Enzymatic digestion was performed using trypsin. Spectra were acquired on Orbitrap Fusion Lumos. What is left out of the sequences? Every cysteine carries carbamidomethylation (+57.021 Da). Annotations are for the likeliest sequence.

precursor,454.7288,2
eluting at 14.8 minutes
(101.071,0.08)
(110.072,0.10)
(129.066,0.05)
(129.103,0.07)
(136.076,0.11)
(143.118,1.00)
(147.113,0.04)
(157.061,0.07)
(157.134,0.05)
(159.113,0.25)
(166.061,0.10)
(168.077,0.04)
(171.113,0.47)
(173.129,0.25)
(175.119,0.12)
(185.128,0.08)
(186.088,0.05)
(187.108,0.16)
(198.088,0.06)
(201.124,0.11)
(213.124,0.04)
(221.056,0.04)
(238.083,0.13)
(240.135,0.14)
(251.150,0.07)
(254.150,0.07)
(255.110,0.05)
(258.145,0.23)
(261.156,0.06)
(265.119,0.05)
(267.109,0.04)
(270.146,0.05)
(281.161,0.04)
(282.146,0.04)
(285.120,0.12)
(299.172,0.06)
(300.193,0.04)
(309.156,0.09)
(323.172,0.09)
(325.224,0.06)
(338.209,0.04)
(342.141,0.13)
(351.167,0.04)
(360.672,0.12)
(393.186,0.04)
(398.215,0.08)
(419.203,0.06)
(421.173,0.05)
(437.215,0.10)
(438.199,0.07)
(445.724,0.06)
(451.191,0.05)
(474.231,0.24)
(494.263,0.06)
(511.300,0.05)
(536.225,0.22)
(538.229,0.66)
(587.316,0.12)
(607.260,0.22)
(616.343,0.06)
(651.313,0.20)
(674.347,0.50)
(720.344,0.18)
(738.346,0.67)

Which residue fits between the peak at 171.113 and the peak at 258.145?
The peaks are 87.032 apart, matching serine (S) with residue mass 87.032.

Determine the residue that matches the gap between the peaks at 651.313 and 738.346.
Spacing 87.033 -> serine (S), residue mass 87.032.

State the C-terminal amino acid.
Arginine, i.e. R.

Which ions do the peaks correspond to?
175.119	y1+
538.229	y4+
651.313	y5+
738.346	y6+
171.113	b2+
258.145	b3+
474.231	y4-CH4SO+
587.316	y5-CH4SO+
674.347	y6-CH4SO+
360.672	y6-H2O++
240.135	b3-H2O+
143.118	a2+
445.724	precursor-H2O++
173.129	internal-LS-CO
201.124	internal-LS

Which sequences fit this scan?
GLSLSM[+15.9949]ER
ID confidence: very high, 99%
Alternatives: none

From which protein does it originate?
RNA-binding motif protein, X-linked-like-2 (RBMXL2, O75526), residues 349 to 356.

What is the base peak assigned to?
At m/z 143.118: a2+, corresponding to the first 2 residues (GL), charge 1+, minus CO.

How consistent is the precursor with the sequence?
The computed m/z is 454.7289; the error is therefore -0.3 ppm.